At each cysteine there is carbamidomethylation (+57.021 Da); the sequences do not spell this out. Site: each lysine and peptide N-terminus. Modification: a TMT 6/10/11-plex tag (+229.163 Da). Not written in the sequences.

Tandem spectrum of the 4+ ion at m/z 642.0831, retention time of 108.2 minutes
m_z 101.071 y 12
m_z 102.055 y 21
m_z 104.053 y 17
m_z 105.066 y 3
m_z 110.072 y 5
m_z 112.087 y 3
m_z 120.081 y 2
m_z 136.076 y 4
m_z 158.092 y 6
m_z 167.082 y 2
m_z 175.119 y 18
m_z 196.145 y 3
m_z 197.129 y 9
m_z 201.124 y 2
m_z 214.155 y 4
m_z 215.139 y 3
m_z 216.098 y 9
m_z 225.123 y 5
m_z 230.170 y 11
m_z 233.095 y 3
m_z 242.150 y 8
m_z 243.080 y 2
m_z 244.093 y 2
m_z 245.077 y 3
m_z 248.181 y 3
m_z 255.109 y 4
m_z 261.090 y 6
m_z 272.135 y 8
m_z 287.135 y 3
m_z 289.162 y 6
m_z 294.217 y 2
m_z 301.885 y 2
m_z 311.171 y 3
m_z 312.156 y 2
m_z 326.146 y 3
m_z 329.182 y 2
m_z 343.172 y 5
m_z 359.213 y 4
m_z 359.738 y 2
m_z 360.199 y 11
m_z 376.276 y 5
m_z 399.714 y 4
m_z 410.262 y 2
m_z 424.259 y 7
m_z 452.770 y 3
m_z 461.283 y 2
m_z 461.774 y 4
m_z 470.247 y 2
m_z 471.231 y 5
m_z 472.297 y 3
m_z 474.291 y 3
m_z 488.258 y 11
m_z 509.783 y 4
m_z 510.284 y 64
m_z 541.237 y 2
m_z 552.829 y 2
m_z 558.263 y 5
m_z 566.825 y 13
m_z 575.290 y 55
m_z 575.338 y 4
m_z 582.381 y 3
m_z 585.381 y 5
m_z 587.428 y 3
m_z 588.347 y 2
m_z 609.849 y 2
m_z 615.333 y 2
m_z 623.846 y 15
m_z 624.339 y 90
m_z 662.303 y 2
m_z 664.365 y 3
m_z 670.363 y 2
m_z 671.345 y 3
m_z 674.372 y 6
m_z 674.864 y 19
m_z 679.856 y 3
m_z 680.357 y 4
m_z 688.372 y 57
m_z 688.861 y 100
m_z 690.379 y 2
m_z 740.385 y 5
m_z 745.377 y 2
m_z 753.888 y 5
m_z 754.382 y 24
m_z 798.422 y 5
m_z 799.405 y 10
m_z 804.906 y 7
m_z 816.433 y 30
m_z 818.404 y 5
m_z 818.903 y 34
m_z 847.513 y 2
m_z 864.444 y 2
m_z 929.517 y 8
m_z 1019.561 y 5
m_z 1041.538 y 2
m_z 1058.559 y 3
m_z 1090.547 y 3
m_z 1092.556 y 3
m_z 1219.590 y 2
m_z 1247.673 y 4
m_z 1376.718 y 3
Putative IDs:
* KMEGDLN(deam)EMEIQLSQANR (firm, 99%)
PTMs: deamidation on N7 | Elemental formula: C101[13C]8H183N27[15N]2O37S2 | Calculated mass: 2564.2980 Da | Precursor mass error: +2.1 ppm | Share of listed intensity explained: 81% | Backbone bonds with an ion: 17 of 17 | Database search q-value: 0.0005
Ion assignments:
| m/z | ion |
|---|---|
| 688.861 | b8 2+ |
| 624.339 | b7 2+ |
| 510.284 | b5 2+ |
| 688.372 | y6 |
| 575.290 | y5 |
| 818.903 | b10 2+ |
| 816.433 | y7 |
| 754.382 | b9 2+ |
| 102.055 | imm. E |
| 175.119 | y1 |
| 104.053 | imm. M |
| 566.825 | b6 2+ |
| 101.071 | imm. Q |
| 488.258 | y4 |
| 360.199 | y3 |
| 230.170 | intact tag |
| 799.405 | y7-NH3 |
| 216.098 | int(SQ) |
| 929.517 | y8 |
| 242.150 | int(IQ) |
| 272.135 | y2-NH3 |
| 424.259 | b3 2+ |
| 261.090 | int(ME) |
| 289.162 | y2 |
| 158.092 | y1-NH3 |
| 343.172 | y3-NH3 |
| 471.231 | y4-NH3 |
| 1019.561 | b5 |
| 558.263 | y5-NH3 |
| 798.422 | y7-H2O |
| 1247.673 | b7 |
| 214.155 | int(IQ-CO) |
| 399.714 | y7-H2O 2+ |
| 680.357 | b8-H2O 2+ isotope |
| 587.428 | b1 |
| 1376.718 | b8 |
| 679.856 | b8-H2O 2+ |
| 311.171 | int(QLS-H2O) |
| 1058.559 | y9 |
| 112.087 | imm. R-NH3 |
| 233.095 | int(ME-CO) |
| 287.135 | int(SQA) |
| 245.077 | int(N(deam)E) |
| 452.770 | b4 2+ |
| 671.345 | y6-NH3 |
| 847.513 | b3 |
| 670.363 | y6-H2O |
| 329.182 | int(QLS) |
| 243.080 | int(ME-H2O) |
| 294.217 | b1 2+ |
| 201.124 | int(LS) |
| 615.333 | b7-H2O 2+ |
| 470.247 | y4-H2O |
| 359.738 | b2 2+ |
| 745.377 | b9-H2O 2+ |
| 1041.538 | y9-NH3 |

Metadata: Organism: Mus musculus. The study examines sex differences in mouse heart proteomes across the genetically diverse Collaborative Cross founder strains, in four core genotypes mice separating hormonal from chromosomal effects, and in embryonic day 9.5 hearts. Adult hearts were quantified with TMT 10-plex sets mixing sexes and strains or genotypes; embryonic hearts were analysed label-free. Experimental condition: material: heart; mixed conditions: sexes and strains or genotypes in one TMT set; fraction: 3. Proteins were subjected to digestion with trypsin. Recorded with HCD fragmentation (instrument: Q Exactive HF).